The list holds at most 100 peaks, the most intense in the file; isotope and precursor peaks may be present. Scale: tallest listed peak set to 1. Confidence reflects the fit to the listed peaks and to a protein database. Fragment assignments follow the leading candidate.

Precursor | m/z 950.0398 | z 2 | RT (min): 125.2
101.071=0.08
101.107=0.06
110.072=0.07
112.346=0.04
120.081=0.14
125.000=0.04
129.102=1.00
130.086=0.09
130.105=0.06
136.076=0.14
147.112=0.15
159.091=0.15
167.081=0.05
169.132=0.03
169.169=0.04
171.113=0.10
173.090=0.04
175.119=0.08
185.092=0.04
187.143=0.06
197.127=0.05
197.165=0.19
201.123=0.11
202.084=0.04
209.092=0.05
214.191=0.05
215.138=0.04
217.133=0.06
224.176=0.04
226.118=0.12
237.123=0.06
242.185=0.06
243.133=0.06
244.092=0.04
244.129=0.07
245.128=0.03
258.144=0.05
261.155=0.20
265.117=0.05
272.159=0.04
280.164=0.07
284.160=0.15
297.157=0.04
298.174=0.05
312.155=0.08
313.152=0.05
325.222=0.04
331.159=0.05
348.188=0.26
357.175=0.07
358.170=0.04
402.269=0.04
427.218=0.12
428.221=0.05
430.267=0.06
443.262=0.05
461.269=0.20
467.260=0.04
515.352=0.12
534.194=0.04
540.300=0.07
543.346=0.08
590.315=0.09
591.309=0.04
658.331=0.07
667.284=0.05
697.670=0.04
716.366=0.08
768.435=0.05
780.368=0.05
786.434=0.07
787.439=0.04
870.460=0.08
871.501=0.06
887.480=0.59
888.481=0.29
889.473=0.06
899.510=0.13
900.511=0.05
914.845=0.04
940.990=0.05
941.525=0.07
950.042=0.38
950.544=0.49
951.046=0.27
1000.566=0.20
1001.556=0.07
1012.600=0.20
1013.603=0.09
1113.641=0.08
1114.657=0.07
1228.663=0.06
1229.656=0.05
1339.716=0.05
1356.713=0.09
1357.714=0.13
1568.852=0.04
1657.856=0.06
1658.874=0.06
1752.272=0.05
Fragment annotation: 101.071 is imm. Q, 101.107 is a1, 129.102 is y1-H2O, 130.086 is y1-NH3, 130.105 is y1-H2O M+1, 147.112 is y1, 214.191 is a2, 224.176 is b2-H2O, 242.185 is b2, 244.129 is y2-NH3, 261.155 is y2, 280.164 is internal LPS-H2O, 298.174 is internal LPS, 331.159 is y3-NH3, 348.188 is y3, 357.175 is internal IQD, 402.269 is a4, 427.218 is internal PSLE, 428.221 is internal PSLE M+1, 430.267 is b4, 443.262 is y4-H2O, 461.269 is y4, 515.352 is a5, 540.300 is internal PSLEL, 543.346 is b5, 590.315 is y5, 768.435 is b7-H2O, 786.434 is b7, 787.439 is b7 M+1, 870.460 is y8-NH3, 887.480 is y8, 888.481 is y8 M+1, 899.510 is b8, 900.511 is b8 M+1, 941.525 is prec-NH3++, 950.042 is prec++, 950.544 is prec++ M+1, 951.046 is prec++ M+2, 1000.566 is y9, 1012.600 is b9, 1013.603 is b9 M+1, 1113.641 is y10, 1228.663 is y11, 1229.656 is y11 M+1, 1339.716 is y12-NH3, 1356.713 is y12, 1357.714 is y12 M+1
Putative peptide: KISTIQDILPSLELSNK
Est. probability: 99%
Mods: none
Chemical formula: C84H147N21O28
Monoisotopic mass: 1898.0724 Da
Error: -3.9 ppm
Intensity explained: 67%
Cleavages seen: 12 of 16
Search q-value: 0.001
From protein: Chaperone ATPase (DASC09_038760, A0AAV5QPB2)
Observed mass: 1898.065 Da
Order taken from the database: K1-I2, S3-T4, P10-L12

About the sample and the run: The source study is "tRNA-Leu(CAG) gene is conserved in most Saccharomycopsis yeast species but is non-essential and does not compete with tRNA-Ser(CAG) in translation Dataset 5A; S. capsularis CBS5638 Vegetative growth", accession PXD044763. This one is from Saccharomycopsis capsularis. Conditions of this sample: strain: CBS5638; material: cells; time: 3 days (vegetative growth); medium: YPD agar. Digest: trypsin. MS instrument: Q Exactive | fragmentation: HCD.